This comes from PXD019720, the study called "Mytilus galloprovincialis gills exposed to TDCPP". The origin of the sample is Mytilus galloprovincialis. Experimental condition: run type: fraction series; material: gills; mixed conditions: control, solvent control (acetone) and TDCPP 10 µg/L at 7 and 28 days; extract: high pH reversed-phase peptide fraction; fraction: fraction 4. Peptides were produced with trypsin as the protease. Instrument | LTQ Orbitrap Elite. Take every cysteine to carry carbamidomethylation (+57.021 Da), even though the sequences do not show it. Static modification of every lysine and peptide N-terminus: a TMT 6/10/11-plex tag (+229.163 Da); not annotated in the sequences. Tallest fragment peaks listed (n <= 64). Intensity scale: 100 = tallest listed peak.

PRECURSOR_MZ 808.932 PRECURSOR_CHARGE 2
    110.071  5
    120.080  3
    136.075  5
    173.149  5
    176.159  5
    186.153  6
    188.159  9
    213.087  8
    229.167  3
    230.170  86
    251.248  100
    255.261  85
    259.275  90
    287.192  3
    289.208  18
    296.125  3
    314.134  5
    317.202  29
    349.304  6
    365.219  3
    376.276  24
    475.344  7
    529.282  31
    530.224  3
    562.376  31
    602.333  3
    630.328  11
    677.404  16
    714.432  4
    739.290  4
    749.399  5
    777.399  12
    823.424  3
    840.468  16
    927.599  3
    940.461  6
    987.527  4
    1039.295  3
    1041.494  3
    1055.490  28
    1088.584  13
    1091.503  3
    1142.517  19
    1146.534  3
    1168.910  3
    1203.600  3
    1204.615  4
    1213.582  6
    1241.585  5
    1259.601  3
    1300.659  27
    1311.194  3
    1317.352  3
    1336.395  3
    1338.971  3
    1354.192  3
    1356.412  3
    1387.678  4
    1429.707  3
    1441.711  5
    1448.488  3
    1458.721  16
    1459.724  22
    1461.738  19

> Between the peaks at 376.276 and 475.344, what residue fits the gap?
The residue matching the gap of 99.068 is valine (V), residue mass 99.068.

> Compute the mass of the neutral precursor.
With 1.00728 as the proton mass, (m/z − 1.00728) × 2 = 1615.849 Da.

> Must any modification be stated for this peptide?
No, nothing to report.

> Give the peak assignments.
376.28 = y1 +K | 475.34 = y2 +V | 562.38 = y3 +S | 677.40 = y4 +D | 840.47 = y5 +Y | 987.53 = y6 +F | 1088.58 = y7 +T | 1203.60 = y8 +D | 1300.66 = y9 +P | 317.20 = b1 +S | 529.28 = b3 +PD | 630.33 = b4 +T | 777.40 = b5 +F | 940.46 = b6 +Y | 1055.49 = b7 +D | 1142.52 = b8 +S | 1241.59 = b9 +V | 289.21 = a1 | 602.33 = a4 | 749.40 = a5 | 296.13 = internal-PDT-H2O | 314.13 = internal-PDT | 739.29 = internal-PDTFYD | 120.08 = immonium F | 136.08 = immonium Y | 230.17 = whole tag

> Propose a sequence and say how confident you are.
SPDTFYDSVK
Match confidence: 0.99